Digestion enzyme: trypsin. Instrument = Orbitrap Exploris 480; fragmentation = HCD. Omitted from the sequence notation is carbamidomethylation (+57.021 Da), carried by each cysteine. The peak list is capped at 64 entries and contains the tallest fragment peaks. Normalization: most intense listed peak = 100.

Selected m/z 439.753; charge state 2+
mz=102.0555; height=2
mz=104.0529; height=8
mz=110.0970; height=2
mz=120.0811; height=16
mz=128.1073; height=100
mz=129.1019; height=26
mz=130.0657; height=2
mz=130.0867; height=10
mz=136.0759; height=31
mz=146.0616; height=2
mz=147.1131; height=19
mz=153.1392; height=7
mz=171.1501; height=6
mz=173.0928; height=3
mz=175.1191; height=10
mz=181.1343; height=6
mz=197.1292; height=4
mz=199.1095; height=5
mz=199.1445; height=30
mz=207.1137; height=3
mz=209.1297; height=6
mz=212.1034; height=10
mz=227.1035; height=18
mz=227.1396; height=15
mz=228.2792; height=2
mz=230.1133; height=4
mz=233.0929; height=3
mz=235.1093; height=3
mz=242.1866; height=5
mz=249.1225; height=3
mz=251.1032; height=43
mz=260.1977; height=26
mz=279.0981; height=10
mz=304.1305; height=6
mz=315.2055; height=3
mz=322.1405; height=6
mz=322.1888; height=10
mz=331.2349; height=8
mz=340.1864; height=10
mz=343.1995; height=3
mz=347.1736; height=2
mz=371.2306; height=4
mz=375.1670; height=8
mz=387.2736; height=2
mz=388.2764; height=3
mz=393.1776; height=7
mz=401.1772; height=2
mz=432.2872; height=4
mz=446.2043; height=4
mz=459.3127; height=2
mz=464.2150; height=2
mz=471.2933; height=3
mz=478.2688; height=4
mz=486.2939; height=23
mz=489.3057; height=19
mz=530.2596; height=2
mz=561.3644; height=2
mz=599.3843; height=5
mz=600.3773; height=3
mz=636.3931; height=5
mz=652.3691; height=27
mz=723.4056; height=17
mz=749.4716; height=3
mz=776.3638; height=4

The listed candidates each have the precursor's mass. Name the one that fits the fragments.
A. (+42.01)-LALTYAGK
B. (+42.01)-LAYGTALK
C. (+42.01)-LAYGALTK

Candidate B: (+42.01)-LAYGTALK. Matched fragment ions of the b and y series: 4 for A, 8 for B and 6 for C.

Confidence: 0.85
Fragment assignments: 147.1131 y1, 260.1977 y2, 331.2349 y3, 432.2872 y4, 489.3057 y5, 652.3691 y6, 723.4056 y7, 227.1396 b2, 129.1019 y1-H2O, 130.0867 y1-NH3, 242.1866 y2-H2O, 471.2933 y5-H2O, 209.1297 b2-H2O, 530.2596 b5-H2O, 128.1073 a1, 199.1445 a2, 173.0928 int(TA), 207.1137 int(AY-CO), 212.1034 int(GTA-H2O), 230.1133 int(GTA), 235.1093 int(AY), 304.1305 int(YGT-H2O), 322.1405 int(YGT), 343.1995 int(GTAL), 393.1776 int(AYGT), 136.0759 imm Y